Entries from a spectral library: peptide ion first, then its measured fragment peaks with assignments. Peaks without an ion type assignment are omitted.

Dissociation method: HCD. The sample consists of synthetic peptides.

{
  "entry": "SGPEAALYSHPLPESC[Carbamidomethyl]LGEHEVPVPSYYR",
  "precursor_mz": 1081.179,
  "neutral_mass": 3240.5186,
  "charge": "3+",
  "mzs": [175.118, 495.220, 513.229, 623.810, 626.315, 685.332, 789.377, 881.451, 896.914, 924.942, 980.516, 995.467, 1009.960, 1010.462, 1013.472, 1014.473, 1066.981, 1067.486, 1075.172, 1075.511, 1109.559, 1115.034, 1115.536, 1131.516, 1132.010, 1181.040, 1181.545, 1183.565, 1227.073, 1227.580, 1308.607, 1309.113, 1365.150, 1365.661, 1400.665],
  "intensities": [157, 113, 137, 168, 238, 317, 167, 864, 138, 129, 228, 116, 132, 301, 245, 250, 194, 380, 146, 786, 186, 646, 979, 263, 538, 549, 999, 125, 175, 445, 219, 568, 124, 357, 128],
  "ann": ["y1", "b6-H2O", "b6", "y10++", "b7", "y5", "b8", "y7", "y15++", "b18-H2O++", "y8", "b10-H2O", "y17++", "y17++ isotope", "b10", "b10 isotope", "b20++", "b20++ isotope", "prec-H2O+++", "prec-NH3+++", "y9", "y19++", "y19++ isotope", "b21++", "b21++ isotope", "b22++", "b22++ isotope", "y20++", "y21++", "y21++ isotope", "y22++", "y22++ isotope", "y23++", "y23++ isotope", "y24++"]
}
Chance of being right: 0.99